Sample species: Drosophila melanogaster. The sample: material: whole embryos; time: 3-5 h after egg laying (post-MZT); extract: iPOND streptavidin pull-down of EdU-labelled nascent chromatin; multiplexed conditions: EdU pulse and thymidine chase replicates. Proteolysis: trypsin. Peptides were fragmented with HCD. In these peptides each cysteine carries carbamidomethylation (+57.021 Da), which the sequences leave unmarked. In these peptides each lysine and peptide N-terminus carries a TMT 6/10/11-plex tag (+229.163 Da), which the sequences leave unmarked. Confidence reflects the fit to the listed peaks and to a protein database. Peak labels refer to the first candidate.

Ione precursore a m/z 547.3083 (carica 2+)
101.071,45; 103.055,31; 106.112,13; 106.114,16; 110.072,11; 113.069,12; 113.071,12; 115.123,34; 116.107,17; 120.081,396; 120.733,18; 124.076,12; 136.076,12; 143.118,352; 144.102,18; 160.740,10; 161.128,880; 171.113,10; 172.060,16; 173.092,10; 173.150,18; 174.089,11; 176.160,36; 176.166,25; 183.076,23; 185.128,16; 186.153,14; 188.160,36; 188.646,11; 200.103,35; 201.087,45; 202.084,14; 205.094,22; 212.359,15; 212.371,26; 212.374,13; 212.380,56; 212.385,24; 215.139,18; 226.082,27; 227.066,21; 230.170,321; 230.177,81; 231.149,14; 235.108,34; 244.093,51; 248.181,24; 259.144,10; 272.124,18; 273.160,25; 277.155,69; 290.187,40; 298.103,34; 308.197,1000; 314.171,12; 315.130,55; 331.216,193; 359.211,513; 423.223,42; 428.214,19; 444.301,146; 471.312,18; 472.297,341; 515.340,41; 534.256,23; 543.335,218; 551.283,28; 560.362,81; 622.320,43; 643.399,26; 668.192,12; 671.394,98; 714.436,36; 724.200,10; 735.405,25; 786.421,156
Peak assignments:
  359.211 b1
  472.297 b2
  230.170 intact tag
  543.335 b3
  331.216 a1
  444.301 a2
  671.394 b4
  277.155 y2-18
  101.071 Imm-Q
  622.320 y5
  423.223 y3
  515.340 a3
  551.283 y4
  643.399 a4
  735.405 y6
  534.256 y4-17
  136.076 Imm-Y
Proposed peptide: ELAQQIY, 80%; something unlisted, 20%